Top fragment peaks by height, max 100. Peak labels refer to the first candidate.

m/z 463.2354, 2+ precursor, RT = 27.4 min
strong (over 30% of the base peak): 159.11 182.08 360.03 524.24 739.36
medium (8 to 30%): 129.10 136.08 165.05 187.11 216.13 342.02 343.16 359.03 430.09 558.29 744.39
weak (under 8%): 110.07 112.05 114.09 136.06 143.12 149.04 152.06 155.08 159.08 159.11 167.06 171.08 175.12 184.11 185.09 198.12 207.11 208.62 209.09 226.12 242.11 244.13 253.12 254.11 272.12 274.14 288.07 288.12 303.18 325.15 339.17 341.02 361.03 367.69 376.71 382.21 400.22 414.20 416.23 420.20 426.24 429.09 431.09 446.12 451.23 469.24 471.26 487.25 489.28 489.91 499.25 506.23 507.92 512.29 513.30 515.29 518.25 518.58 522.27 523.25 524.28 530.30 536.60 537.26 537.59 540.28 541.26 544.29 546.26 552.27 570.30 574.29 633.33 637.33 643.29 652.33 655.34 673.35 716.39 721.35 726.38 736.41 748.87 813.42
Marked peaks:
imm Y 136.08
internal SA 159.08
a2 159.11
y1 182.08
internal PS 185.09
b2 187.11
internal SK-H2O 198.12
internal SK 216.13
y2 253.12
internal PSS-H2O 254.11
internal PSS 272.12
b3 274.14
internal PSSA 343.16
internal SKPS 400.22
y5-H2O 506.23
y5 524.24
y6 652.33
b7-H2O 655.34
b7 673.35
a8 716.39
y7-H2O 721.35
b8-H2O 726.38
y7 739.36
b8 744.39
Best candidate: SVSKPSSAY
Confidence: 0.99
Mods: none | Chemical formula: C40H64N10O15 | Error: +1.1 ppm | Matched intensity: 55% | Organism: Homo sapiens

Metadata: This sample is of Homo sapiens origin. Conditions of this sample: extract: HLA-I bound peptides (immunoprecipitation). No digest: the peptides were measured without adding a protease. Instrument = Orbitrap Fusion Lumos; fragmentation = HCD.